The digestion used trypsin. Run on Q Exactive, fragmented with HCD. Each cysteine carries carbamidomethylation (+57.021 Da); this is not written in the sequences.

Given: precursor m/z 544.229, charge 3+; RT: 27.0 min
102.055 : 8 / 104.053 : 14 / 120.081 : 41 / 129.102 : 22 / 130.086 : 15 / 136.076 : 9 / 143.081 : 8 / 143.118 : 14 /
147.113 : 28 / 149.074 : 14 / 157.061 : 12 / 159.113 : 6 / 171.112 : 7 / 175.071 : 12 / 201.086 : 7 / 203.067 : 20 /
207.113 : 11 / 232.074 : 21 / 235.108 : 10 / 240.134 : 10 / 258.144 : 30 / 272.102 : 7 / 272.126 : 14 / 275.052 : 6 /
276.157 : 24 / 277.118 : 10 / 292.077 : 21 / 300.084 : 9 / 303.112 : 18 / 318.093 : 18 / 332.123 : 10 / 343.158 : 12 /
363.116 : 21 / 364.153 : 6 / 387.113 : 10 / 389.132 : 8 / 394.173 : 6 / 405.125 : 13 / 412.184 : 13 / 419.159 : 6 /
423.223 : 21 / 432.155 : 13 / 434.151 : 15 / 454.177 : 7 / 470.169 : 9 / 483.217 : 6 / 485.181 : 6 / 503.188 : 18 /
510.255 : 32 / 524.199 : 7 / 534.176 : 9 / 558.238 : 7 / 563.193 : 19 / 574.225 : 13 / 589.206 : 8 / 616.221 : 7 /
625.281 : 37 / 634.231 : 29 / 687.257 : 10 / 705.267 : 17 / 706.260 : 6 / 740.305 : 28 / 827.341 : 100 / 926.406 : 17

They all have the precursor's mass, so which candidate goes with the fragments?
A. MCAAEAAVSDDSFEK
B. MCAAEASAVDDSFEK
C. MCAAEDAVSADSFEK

A
Totals of matched b and y ions: 14 for A, 11 for B and 9 for C.

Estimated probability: 0.99
Peak identities: 102.055 [E immonium] | 104.053 [M immonium] | 120.081 [F immonium] | 129.102 [y1-H2O] | 130.086 [y1-NH3] | 143.081 [internal AA] | 143.118 [internal AV-CO] | 147.113 [y1] | 171.112 [internal AV] | 175.071 [internal SD-CO] | 201.086 [internal AE] | 203.067 [internal SD] | 207.113 [internal SF-CO] | 232.074 [internal CA] | 235.108 [internal SF] | 258.144 [y2-H2O] | 272.126 [internal AAE] | 276.157 [y2] | 277.118 [internal FE] | 292.077 [b2] | 300.084 [internal SDD-H2O] | 303.112 [internal CAA] | 318.093 [internal SDD] | 343.158 [internal AAEA] | 363.116 [b3] | 405.125 [internal SDDS] | 423.223 [y3] | 432.155 [internal CAAE] | 434.151 [b4] | 510.255 [y4] | 563.193 [b5] | 616.221 [b6-H2O] | 625.281 [y5] | 634.231 [b6] | 687.257 [b7-H2O] | 705.267 [b7] | 740.305 [y6] | 827.341 [y7] | 926.406 [y8]